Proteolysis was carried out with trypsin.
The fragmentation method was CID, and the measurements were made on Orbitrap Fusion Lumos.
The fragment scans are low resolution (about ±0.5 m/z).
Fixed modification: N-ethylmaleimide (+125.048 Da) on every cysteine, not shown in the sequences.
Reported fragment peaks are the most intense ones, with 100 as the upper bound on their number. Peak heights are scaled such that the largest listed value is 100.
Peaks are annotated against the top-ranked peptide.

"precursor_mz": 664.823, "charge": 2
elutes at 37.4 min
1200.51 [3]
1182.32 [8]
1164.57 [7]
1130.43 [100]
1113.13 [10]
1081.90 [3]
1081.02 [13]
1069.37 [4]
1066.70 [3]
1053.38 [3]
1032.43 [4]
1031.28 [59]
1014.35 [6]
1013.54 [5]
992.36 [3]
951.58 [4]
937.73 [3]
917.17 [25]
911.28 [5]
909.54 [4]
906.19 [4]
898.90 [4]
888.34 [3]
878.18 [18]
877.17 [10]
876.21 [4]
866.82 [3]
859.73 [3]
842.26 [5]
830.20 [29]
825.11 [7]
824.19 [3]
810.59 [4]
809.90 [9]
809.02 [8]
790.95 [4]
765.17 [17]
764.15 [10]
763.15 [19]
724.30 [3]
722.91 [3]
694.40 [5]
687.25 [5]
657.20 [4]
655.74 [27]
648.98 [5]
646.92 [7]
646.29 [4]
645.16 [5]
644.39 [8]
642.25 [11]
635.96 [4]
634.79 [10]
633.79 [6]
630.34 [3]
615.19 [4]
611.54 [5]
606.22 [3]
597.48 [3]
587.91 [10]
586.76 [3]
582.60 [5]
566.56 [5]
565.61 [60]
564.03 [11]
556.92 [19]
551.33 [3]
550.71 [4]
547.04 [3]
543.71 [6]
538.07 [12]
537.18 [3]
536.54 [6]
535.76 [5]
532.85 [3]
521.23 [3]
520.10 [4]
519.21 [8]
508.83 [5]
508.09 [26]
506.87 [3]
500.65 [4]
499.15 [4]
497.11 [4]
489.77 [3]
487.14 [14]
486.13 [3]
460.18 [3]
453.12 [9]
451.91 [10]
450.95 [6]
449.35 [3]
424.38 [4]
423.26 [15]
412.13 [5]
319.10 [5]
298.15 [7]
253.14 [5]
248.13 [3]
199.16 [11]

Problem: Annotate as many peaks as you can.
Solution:
mz,ion
199.16,b2
298.15,b3
412.13,b4
423.26,y3
424.38,y3 M+1
499.15,b5
538.07,y4
565.61,y9^2
644.39,b6-H2O
655.74,precursor-H2O^2
830.20,y6
888.34,b8-H2O
906.19,b8
917.17,y7
1031.28,y8
1032.43,y8 M+1
1053.38,b9
1130.43,y9
1182.32,b10

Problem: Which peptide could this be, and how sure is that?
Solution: VVVNSYEDFEK
Conf.: 0.99

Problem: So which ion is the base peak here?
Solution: For m/z 1130.43, the assignment is y9: the last 9 residues (VNSYEDFEK), charge 1+.

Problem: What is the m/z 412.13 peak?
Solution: m/z 412.13 is assigned as b4, that is, the first 4 residues (VVVN), charge 1+.

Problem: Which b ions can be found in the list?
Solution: b2, b3, b4, b5, b8, b9 and b10.

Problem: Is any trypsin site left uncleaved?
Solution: No.